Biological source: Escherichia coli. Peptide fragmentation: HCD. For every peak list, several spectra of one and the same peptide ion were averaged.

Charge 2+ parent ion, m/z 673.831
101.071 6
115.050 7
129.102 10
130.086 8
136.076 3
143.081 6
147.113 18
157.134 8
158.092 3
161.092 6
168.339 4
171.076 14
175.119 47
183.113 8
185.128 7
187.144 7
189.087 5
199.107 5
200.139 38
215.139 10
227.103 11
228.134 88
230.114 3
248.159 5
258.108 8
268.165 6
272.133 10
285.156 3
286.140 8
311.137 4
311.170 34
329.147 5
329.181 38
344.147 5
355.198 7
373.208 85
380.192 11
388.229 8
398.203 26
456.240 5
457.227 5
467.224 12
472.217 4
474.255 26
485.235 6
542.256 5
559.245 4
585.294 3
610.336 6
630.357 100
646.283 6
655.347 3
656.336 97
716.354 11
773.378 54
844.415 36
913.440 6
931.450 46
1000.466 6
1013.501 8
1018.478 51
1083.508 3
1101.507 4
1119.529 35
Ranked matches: {"(carb)-AITSSAGNQTPEK": "99%"}
Molecular formula: C54H91N17O23
Theoretical neutral mass: 1345.6474 Da
Share of listed intensity explained: 64%
Cleavages seen: 10 of 12
Protein match: Pyrimidine-specific ribonucleoside hydrolase RihA (rihA, P41409)
Location: 32-44
Order not fixed by the main ion series: N8-Q9, P11-E12
Fragment annotation: [(228.13, "b_2"), (373.21, "y_3"), (773.38, "y_7"), (1018.48, "y_10"), (931.45, "y_9"), (200.14, "a_2"), (329.18, "b_3"), (844.42, "y_8"), (1119.53, "y_11"), (311.17, "b_3-H2O"), (398.20, "b_4-H2O"), (474.26, "y_4"), (147.11, "y_1"), (171.08, "internal TS-H2O"), (716.35, "y_6"), (227.10, "internal PE"), (129.10, "y_1-H2O"), (215.14, "internal IT"), (130.09, "y_1-NH3"), (115.05, "b_1"), (355.20, "y_3-H2O"), (187.14, "internal IT-CO"), (485.24, "b_5-H2O"), (1000.47, "y_10-H2O"), (913.44, "y_9-H2O"), (161.09, "internal TS-CO"), (101.07, "immonium Q"), (456.24, "y_4-H2O"), (189.09, "internal TS"), (457.23, "y_4-NH3"), (199.11, "internal TP"), (1101.51, "y_11-H2O"), (230.11, "internal QT")]